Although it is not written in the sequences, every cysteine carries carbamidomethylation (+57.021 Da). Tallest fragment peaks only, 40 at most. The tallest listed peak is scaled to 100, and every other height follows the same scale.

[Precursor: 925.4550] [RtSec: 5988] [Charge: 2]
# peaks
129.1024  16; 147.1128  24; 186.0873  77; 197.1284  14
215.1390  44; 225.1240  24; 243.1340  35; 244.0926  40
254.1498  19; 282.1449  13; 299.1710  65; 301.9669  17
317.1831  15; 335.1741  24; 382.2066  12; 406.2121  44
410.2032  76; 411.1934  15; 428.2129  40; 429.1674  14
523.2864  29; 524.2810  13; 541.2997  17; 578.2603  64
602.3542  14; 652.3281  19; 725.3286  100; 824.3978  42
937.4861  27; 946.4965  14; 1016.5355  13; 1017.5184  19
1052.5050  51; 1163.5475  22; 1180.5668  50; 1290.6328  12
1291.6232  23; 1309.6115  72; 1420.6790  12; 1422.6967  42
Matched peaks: 147.1128: y1, 335.1741: y3, 406.2121: y4, 578.2603: y6, 725.3286: y7, 824.3978: y8, 937.4861: y9, 1052.5050: y10, 1180.5668: y11, 1309.6115: y12, 1422.6967: y13, 243.1340: b2, 428.2129: b4, 541.2997: b5, 129.1024: y1-18, 1163.5475: y11-17, 225.1240: b2-18, 282.1449: b3-18, 410.2032: b4-18, 523.2864: b5-18, 652.3281: b6-18, 215.1390: a2, 186.0873: internal-GQ, 244.0926: internal-QD, 299.1710: internal-LGQ
Candidates:
  ELGQLEQDLVFGDAGMK - firm
Chemical formula: C80H128N20O28S | Calculated mass: 1848.8928 Da | Precursor mass error: +1.4 ppm | Share of listed intensity explained: 82% | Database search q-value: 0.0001

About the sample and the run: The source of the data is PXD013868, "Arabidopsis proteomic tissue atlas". Sampled organism(s): Arabidopsis thaliana. Sample conditions: strain: Columbia-0; genotype: wild type. Proteins were cut into peptides with trypsin. Fragmentation was carried out by HCD, with Q Exactive HF as the instrument.